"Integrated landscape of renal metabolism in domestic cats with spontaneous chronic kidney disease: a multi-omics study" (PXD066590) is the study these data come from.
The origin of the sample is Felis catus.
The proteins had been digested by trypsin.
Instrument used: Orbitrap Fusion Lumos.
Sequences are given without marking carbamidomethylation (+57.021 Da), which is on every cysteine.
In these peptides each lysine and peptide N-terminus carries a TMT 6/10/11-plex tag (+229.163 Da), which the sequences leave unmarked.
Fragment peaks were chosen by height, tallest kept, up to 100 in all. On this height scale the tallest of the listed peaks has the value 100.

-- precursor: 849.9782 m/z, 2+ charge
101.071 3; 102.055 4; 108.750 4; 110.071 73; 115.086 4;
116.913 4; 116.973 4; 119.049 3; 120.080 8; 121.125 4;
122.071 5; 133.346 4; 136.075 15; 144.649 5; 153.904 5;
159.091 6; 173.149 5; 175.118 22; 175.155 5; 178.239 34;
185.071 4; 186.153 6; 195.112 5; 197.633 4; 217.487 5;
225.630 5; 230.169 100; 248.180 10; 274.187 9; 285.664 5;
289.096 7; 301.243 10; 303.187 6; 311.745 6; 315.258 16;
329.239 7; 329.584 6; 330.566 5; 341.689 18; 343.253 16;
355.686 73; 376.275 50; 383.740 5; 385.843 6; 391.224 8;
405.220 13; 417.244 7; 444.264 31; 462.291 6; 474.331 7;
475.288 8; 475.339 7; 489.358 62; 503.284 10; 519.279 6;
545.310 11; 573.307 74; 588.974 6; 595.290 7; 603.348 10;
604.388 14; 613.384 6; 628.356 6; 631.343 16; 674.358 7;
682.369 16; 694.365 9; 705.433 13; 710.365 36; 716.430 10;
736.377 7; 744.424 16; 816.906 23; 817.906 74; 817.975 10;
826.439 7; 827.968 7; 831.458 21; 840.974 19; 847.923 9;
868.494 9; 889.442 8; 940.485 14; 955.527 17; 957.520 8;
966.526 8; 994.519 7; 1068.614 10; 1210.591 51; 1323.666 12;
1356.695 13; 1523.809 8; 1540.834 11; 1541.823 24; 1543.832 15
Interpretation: LCQLSYTDIK
Probability: 99%
Other possibilities: nothing close
Modifications: only the fixed ones
Elemental formula: C70[13C]8H129N15[15N]2O22S
Mass error: -0.6 ppm
Explained intensity: 37%
Cleavages seen: 9 of 9
From protein: NAD-capped RNA hydrolase NUDT12 (NUDT12, A0ABI7Z6I1)
Protein's organism: Felis catus
Order not fixed by the main ion series: none
Annotated peaks:
imm. Q	101.07
imm. Y	136.08
cleaved tag	230.17
a1	315.26
b1	343.25
y1	376.28
a2	475.29
y2	489.36
b2	503.28
a3	603.35
y3	604.39
b3	631.34
y4	705.43
a4	716.43
b4	744.42
b5	831.46
parent-H2O++	840.97
y5	868.49
y6	955.53
a6	966.53
b6	994.52
y7	1068.61
b8	1210.59
b9	1323.67
y9	1356.70